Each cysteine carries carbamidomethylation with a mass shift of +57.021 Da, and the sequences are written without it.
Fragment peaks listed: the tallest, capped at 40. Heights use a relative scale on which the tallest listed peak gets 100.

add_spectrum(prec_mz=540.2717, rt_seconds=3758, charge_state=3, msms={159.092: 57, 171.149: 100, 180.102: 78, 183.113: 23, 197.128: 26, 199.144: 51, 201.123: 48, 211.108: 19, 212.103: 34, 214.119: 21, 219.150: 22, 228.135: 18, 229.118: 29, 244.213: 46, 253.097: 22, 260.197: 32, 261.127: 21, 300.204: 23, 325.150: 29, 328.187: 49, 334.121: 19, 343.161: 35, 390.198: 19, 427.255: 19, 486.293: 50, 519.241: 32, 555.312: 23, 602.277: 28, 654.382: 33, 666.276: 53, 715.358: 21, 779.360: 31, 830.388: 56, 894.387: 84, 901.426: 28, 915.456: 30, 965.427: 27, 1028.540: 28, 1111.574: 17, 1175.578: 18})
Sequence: VVEVNLADLM[Oxidation]ENEK
How sure: 99%
Molecular formula: C68H115N17O26S
Precursor mass error: +0.8 ppm
Intensity explained: 50%
Observed mass: 1617.793 Da
Residues the ladder does not order: N5-L6, N12-K14
Labelled peaks:
ion	m/z
a2	171.149
b2	199.144
internal EVN-H2O	325.150
b3	328.187
internal EVN	343.161
y3	390.198
b4	427.255
y4	519.241
y5-CH4SO	602.277
b6	654.382
y5	666.276
y6-CH4SO	715.358
y6	779.360
y7-CH4SO	830.388
y7	894.387
y8-CH4SO	901.426
y8	965.427
Probable co-eluting peptide: IM[Oxidation]WM[Oxidation]LYEHPELK, charge 3, m/z 541.26; its peaks: y2 260.197, b2 261.127, y4 486.293, y7 915.456, y8 1028.540, y9 1175.578

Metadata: Species: Entamoeba histolytica HM-1:IMSS. Sample details: strain: HM-1:IMSS; material: trophozoites; genotype: empty vector (pEhEx-HA mock); treatment: DSP crosslinking; medium: BIS medium; extract: anti-HA co-immunoprecipitation eluate. Enzyme: trypsin. Acquired on Orbitrap Fusion Lumos.